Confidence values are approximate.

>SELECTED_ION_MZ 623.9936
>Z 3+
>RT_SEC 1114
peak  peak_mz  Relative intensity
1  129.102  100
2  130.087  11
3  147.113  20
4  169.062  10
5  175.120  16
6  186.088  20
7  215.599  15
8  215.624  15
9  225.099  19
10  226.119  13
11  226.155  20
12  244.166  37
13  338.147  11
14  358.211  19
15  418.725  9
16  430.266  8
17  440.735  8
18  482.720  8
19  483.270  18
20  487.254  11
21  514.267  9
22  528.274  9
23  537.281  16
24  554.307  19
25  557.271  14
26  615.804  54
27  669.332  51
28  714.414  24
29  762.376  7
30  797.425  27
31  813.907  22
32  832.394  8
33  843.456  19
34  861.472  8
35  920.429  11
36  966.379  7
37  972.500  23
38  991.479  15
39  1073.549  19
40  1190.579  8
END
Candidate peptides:
- RTPQADKTEEVKENPK	high
PTMs: none | Formula: C78H132N24O29 | Calculated monoisotopic mass: 1868.9592 Da | Error: -0.1 ppm | Matched intensity: 65% | Bonds covered: 11 of 15 | Measured neutral mass: 1868.959 Da | Order not fixed by the main ion series: R1-Q4, V11-K12
Interpreted peaks:
129.10: y1-18
669.33: b6
244.17: y2
797.43: b7
714.41: y6
972.50: y8
813.91: b14^2+
226.16: y2-18
147.11: y1
1073.55: y9
358.21: y3
554.31: b5
843.46: y7
483.27: b4
537.28: y9^2+
226.12: internal-PQ
487.25: y4
130.09: y1-17
528.27: y9-18^2+
514.27: b9^2+
440.74: b8-18^2+

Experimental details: The biological material was derived from Mus musculus. Peptides were produced with trypsin as the protease. Acquired on Q Exactive HF-X with HCD.